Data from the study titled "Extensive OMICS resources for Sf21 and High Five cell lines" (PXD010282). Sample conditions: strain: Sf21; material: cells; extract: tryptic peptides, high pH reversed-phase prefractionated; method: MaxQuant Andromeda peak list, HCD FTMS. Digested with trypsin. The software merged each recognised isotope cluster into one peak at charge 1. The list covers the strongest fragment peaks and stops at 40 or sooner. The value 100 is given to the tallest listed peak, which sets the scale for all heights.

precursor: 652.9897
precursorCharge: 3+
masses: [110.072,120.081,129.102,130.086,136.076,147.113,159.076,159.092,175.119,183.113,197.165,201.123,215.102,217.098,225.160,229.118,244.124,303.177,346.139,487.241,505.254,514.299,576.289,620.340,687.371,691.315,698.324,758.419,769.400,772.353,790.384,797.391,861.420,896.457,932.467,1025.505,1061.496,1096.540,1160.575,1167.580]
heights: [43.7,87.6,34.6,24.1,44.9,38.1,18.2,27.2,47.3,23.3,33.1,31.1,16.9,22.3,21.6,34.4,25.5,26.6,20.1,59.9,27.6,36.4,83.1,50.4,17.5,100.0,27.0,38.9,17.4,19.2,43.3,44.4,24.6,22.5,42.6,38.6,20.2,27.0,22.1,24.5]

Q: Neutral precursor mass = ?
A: Mass (neutral) 1955.947 Da, computed as (m/z − 1.00728) × 3.

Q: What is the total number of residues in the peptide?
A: The peptide has 18 residues.

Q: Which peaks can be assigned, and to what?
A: 175.119 = y1 +R; 303.177 = y3 +GA; 505.254 = y4 +W(ox); 576.289 = y5 +A; 691.315 = y6 +D; 790.384 = y7 +V; 861.420 = y8 +A; 932.467 = y9 +A; 1061.496 = y10 +E; 1160.575 = y11 +V; 229.118 = b2 +LD; 698.324 = b6; 797.391 = b7 +V; 896.457 = b8 +V; 1025.505 = b9 +E; 1096.540 = b10 +A; 1167.580 = b11 +A; 487.241 = y4-H2O; 201.123 = a2; 769.400 = a7; 215.102 = int. VD; 110.072 = Imm-H; 120.081 = Imm-F; 159.092 = Imm-W

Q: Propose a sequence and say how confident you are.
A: LDQFGHVVEAAVDAW(ox)GAR, probability 90%

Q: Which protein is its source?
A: LOW QUALITY PROTEIN: eIF-2-alpha kinase activator GCN1 (LOC118266886, A0A9R0EI93, Spodoptera frugiperda), residues 1204 to 1221; it is shared, with other genes numbering 1.

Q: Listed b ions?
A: b2, b6, b7, b8, b9, b10 and b11.

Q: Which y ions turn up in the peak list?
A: y1, y3, y4, y5, y6, y7, y8, y9, y10 and y11.